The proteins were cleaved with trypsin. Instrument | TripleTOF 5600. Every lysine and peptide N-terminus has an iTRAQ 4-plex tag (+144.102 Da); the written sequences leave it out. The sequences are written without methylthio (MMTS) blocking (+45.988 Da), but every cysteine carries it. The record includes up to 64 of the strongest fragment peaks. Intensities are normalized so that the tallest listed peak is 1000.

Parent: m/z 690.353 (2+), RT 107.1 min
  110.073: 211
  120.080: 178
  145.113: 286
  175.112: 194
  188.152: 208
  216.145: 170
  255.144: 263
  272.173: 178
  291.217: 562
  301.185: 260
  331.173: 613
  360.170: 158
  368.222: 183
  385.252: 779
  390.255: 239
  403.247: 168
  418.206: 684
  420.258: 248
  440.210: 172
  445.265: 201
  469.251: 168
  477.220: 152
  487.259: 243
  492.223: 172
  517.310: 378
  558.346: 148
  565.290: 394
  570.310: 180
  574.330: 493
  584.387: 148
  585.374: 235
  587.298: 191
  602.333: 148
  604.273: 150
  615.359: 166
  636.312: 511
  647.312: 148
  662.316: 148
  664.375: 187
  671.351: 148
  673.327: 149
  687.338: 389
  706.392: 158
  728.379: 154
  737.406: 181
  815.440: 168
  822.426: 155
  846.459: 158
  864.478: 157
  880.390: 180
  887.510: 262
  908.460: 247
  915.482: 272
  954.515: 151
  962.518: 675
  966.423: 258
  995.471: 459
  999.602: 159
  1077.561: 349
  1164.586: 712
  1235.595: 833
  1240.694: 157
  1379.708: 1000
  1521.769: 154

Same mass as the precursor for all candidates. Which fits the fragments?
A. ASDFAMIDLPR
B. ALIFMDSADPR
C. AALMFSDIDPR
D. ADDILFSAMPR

A
Tally of matched b and y ions: 10 for A, 3 for B, 3 for C and 4 for D.

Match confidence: confident, 99%
Interpreted peaks:
mz,ion
1379.708,p
385.252,y3
1164.586,y10
418.206,b3
962.518,y8
636.312,b5
995.471,b8
1077.561,y9
255.144,y2-NH3
188.152,a1
272.173,y2
120.080,F immonium
216.145,b1
815.440,y7